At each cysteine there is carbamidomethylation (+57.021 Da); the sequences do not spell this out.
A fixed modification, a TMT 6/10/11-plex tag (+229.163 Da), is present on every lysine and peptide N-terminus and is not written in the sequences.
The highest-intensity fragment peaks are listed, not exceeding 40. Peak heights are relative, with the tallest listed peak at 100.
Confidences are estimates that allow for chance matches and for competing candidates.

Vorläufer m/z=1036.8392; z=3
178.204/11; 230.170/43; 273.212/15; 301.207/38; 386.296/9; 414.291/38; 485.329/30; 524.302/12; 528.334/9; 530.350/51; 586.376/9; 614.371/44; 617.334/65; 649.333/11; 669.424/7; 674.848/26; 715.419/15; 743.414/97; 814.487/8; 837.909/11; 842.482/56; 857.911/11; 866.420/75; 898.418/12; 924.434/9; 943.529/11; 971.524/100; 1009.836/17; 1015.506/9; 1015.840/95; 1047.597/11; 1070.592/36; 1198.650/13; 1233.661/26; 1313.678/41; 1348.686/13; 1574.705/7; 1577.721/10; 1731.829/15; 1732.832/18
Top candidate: ALAEEVEVQDGPNDDGEM(+15.99)FMRPGK
Probability correct: 55%
Other candidates: ALAEEVEVQDGPNDDGEMFM(+15.99)RPGK (40%)
The peaks do not settle the modification site.
Source protein: Cytochrome c1, heme protein, mitochondrial (Cyc1, Q9D0M3)
Protein's organism: Mus musculus
Peak labels (best match): cleaved tag 230.170, a1 273.212, b1 301.207, a2 386.296, b2 414.291, b3 485.329, y3 530.350, a4 586.376, b4 614.371, y9-CH4SO²⁺ 617.334, y9²⁺ 649.333, y4-NH3 669.424, a5 715.419, b5 743.414, a6 814.487, b6 842.482, y14-CH4SO²⁺ 866.420, y14²⁺ 898.418, a7 943.529, b7 971.524, precursor-CH4SO³⁺ 1015.506, y7-CH4SO 1047.597, b8 1070.592, b9 1198.650, y9-CH4SO 1233.661, b10 1313.678, y10-CH4SO 1348.686, y14-CH4SO 1731.829, y14-CH4SO isotope 1732.832

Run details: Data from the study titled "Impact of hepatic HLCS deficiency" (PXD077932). Sample source (organism): Mus musculus. Sample conditions: run type: fraction series; material: liver; genotype: Hlcs floxed; time: 24 h fasted; tmt mix: eGFP-injected control and iCre-injected Hlcs liver knockout; fraction: 19. Proteolysis: trypsin. The measurements used Orbitrap Fusion Lumos as the mass spectrometer and HCD for fragmentation.